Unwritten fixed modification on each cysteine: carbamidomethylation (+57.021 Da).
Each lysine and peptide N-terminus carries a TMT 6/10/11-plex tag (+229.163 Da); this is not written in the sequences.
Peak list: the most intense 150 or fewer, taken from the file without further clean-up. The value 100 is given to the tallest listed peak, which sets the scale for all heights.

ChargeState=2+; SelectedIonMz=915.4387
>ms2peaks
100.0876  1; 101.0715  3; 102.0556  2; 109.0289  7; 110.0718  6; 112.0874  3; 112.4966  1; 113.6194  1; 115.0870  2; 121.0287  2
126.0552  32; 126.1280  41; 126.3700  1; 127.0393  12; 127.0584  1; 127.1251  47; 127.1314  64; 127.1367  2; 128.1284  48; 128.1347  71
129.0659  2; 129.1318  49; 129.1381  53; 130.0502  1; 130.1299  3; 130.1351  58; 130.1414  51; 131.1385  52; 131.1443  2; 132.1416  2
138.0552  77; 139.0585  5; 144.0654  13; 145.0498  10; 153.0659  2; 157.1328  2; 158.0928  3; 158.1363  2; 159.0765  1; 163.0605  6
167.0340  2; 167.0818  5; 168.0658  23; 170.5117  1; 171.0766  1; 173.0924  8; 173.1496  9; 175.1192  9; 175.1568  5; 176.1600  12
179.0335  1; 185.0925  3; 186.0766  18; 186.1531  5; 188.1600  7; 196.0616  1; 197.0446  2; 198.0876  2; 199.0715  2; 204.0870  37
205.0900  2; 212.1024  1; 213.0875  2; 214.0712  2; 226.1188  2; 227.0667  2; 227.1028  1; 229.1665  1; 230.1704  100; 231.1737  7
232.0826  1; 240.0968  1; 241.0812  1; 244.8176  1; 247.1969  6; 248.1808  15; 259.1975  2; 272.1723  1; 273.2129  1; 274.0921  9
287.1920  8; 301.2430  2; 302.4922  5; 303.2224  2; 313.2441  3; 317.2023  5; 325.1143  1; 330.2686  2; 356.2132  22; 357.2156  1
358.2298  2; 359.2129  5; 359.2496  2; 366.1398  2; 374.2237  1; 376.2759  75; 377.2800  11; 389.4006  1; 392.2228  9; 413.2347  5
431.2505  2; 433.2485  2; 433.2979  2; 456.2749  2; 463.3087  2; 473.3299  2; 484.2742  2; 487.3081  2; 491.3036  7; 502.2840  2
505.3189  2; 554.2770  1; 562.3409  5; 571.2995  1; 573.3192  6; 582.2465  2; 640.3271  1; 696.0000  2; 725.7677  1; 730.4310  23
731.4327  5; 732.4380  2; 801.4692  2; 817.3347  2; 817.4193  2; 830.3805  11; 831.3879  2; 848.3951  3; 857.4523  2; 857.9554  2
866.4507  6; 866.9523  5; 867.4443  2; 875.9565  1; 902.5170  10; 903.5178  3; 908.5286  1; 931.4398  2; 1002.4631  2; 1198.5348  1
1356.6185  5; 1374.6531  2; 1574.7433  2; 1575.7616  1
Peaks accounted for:
mz,ion
376.2759,y1
491.3036,y2
562.3409,y3
730.4310,y5
801.4692,y6
902.5170,y7
287.1920,b1
374.2237,b2
431.2505,b3
502.2840,b4
359.2496,y1-NH3
356.2132,b2-H2O
413.2347,b3-H2O
484.2742,b4-H2O
571.2995,b5-H3PO4
830.3805,b8-H3PO4
931.4398,b9-H3PO4
1002.4631,b10-H3PO4
1356.6185,b14-H3PO4
259.1975,a1
866.4507,parent-H3PO4(2+)
230.1704,tag ion
126.1280,reporter ion
127.1251,reporter ion
127.1314,reporter ion
127.1367,reporter ion
128.1284,reporter ion
128.1347,reporter ion
129.1318,reporter ion
129.1381,reporter ion
130.1299,reporter ion
130.1351,reporter ion
130.1414,reporter ion
131.1385,reporter ion
131.1443,reporter ion
132.1416,reporter ion+i
231.1737,tag ion+i
357.2156,b2-H2O+i
377.2800,y1+i
731.4327,y5+i
732.4380,y5+2i
831.3879,b8-H3PO4+i
866.9523,parent-H3PO4(2+)+i
867.4443,parent-H3PO4(2+)+2i
903.5178,y7+i
Interpretation: GSGAS[Phospho]SGDTAPAADK (likely, 65%) or GSGASS[Phospho]GDTAPAADK (unlikely, 25%) or GS[Phospho]GASSGDTAPAADK (unlikely, 10%)
Too few site-determining ions to place the modification firmly.
Source protein: Alpha-1,2-mannosyltransferase ALG9 (ALG9, Q9H6U8)
Protein's organism: Homo sapiens

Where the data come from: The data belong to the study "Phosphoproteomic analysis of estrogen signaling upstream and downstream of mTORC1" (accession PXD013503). The sample derives from Homo sapiens. Spectrometer: Q Exactive.